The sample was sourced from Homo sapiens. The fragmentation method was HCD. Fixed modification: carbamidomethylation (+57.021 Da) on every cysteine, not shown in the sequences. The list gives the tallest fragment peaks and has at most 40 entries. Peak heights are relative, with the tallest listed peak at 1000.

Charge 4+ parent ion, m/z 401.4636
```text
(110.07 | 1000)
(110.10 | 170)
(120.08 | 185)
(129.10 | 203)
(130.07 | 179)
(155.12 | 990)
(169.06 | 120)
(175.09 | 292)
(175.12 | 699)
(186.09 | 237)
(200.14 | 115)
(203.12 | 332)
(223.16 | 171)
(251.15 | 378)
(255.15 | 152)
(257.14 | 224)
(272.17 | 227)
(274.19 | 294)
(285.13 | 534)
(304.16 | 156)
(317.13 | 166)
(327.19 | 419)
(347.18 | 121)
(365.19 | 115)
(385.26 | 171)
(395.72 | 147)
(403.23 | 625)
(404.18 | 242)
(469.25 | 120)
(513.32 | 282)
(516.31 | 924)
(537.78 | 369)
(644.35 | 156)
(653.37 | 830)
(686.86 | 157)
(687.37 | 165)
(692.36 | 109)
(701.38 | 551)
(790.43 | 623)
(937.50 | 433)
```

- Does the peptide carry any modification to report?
  The answer is no.

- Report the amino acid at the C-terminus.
  R, that is, arginine.

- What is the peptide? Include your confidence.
  VMANLHFHHLVER
Confidence: secure
Runners-up: none

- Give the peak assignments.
  175.12	y(1) +R
304.16	y(2) +E
403.23	y(3) +V
516.31	y(4) +L
653.37	y(5) +H
327.19	y(5)(2+)
790.43	y(6) +H
395.72	y(6)(2+)
937.50	y(7) +F
469.25	y(7)(2+)
537.78	y(8)(2+) +H
686.86	y(11)(2+) +ANL
203.12	a(2)
186.09	int(AN)
223.16	int(LH-CO)
251.15	int(LH)
257.14	int(HF-CO)
285.13	int(HF)
317.13	int(MAN)
365.19	int(NLH)
110.07	imm H
120.08	imm F
687.37	y(11)(2+)+i